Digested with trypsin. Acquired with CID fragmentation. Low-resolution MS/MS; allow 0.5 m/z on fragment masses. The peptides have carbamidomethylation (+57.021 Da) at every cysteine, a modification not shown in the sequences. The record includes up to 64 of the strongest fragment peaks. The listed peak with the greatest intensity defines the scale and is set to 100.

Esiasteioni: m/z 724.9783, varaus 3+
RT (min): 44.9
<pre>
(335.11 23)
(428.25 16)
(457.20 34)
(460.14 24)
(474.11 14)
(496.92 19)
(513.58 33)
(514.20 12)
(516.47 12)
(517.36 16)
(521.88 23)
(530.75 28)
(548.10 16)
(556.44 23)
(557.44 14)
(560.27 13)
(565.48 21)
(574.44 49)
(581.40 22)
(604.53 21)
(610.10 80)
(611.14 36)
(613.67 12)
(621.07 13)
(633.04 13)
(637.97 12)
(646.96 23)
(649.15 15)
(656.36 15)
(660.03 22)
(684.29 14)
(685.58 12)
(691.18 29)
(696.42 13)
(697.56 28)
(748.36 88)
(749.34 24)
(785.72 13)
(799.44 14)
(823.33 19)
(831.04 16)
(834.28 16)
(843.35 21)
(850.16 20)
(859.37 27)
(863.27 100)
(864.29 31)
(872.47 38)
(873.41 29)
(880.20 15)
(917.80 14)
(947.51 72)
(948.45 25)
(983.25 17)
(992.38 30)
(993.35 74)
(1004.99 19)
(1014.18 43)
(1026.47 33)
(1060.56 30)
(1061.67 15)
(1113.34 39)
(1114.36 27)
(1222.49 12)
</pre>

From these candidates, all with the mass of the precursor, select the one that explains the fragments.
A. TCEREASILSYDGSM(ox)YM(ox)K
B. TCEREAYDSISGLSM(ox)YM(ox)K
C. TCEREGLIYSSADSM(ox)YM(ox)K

Final answer: A, TCEREASILSYDGSM(ox)YM(ox)K.

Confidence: 99%
Labelled peaks:
863.27 y7
748.36 y6
947.51 b8
574.44 b10^2+
1014.18 b17^2+
1113.34 y9
457.20 y3
1026.47 y8
864.29 y7 13C
1060.56 b9
691.18 y5
530.75 b9^2+
1114.36 y9 13C
948.45 b8 13C
646.96 b11-H2O^2+
521.88 b9-H2O^2+
565.48 b10-H2O^2+
834.28 b7
1061.67 b9 13C
785.72 b14^2+
613.67 y10^2+